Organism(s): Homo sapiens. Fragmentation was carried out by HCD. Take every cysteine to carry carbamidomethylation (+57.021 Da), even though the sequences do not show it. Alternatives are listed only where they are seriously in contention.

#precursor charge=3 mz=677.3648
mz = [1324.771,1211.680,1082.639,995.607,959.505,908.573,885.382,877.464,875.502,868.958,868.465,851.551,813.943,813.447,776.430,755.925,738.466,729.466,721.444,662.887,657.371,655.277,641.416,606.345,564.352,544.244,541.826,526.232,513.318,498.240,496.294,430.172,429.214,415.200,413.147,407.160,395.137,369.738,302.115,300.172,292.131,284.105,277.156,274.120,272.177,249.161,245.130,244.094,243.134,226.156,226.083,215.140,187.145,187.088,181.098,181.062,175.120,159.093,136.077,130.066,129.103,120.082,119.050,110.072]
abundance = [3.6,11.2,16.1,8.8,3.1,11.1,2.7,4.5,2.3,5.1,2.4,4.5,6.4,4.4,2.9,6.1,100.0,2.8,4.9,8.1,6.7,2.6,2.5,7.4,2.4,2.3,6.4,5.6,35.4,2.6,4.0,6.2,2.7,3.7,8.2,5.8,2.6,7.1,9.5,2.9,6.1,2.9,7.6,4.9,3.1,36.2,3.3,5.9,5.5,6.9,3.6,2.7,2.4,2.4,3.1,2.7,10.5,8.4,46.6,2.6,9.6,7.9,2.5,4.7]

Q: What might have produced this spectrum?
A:
#1 IYQDWLESSGIPKPLQR | 0.99

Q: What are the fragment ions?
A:
136.077  Y immonium
159.093  W immonium
175.120  y1
215.140  internal-LE-CO
226.156  internal-PK
243.134  internal-LE
244.094  internal-QD
249.161  a2
272.177  internal-WL-CO
274.120  internal-DW-CO
277.156  b2
292.131  internal-YQ
300.172  internal-WL
302.115  internal-DW
369.738  y6 2+
407.160  internal-YQD
415.200  internal-DWL
429.214  internal-WLE
430.172  internal-QDW
496.294  y4-NH3
513.318  y4
541.826  y10 2+
544.244  internal-DWLE
564.352  internal-PKPLQ
606.345  y11 2+
641.416  y5
662.887  y12 2+
721.444  y6-NH3
738.466  y6
755.925  y13 2+
813.447  y14 2+
813.943  y14 2+ 13C
851.551  y7
868.465  y15-H2O 2+
868.958  y15-NH3 2+
877.464  y15 2+
908.573  y8
995.607  y9
1082.639  y10
1211.680  y11
1324.771  y12

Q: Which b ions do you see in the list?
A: b2.

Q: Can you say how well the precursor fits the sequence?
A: Error in ppm: +4.6 (calculated m/z 677.3617).

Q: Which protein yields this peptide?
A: Aminopeptidase O (AOPEP, Q8N6M6), residues 647 to 663.

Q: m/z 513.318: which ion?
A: The m/z 513.318 peak is y4, meaning the last 4 residues (PLQR), charge 1+.